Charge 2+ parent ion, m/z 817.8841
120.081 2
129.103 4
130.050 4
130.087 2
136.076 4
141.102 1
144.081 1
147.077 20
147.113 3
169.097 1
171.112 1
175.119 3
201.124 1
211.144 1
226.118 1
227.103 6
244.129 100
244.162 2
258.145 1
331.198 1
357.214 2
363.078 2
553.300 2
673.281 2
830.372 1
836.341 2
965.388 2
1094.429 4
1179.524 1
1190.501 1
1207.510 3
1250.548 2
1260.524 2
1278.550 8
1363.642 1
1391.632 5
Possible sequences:
1) KEDEGNYEELAIPQ | secure
Theoretical neutral mass: 1633.7471 Da
Matched intensity: 84%
Cleavages seen: 9 of 13
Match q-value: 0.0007
Measured neutral mass: 1633.754 Da
Residues the ladder does not order: K1-E2, D3-N6
What each peak is:
* 147.08 = y(1)
* 244.13 = y(2)
* 357.21 = y(3)
* 258.15 = b(2)
* 673.28 = b(6)
* 836.34 = b(7)
* 965.39 = b(8)
* 1094.43 = b(9)
* 1207.51 = b(10)
* 1278.55 = b(11)
* 1391.63 = b(12)
* 130.05 = y(1)-17
* 226.12 = y(2)-18
* 227.10 = y(2)-17
* 1179.52 = a(10)
* 1250.55 = a(11)
* 1363.64 = a(12)
* 211.14 = int(IP)
* 136.08 = Imm-Y

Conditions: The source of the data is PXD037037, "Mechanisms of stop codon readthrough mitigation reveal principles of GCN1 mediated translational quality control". Organisms in this study: Caenorhabditis elegans and Homo sapiens. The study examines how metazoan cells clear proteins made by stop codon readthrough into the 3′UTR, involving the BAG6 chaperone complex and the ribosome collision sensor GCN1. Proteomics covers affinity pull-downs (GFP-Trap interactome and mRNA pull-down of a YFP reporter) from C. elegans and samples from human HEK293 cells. Enzyme used for proteolysis: trypsin. MS2 spectra: HCD, acquired on Q Exactive HF.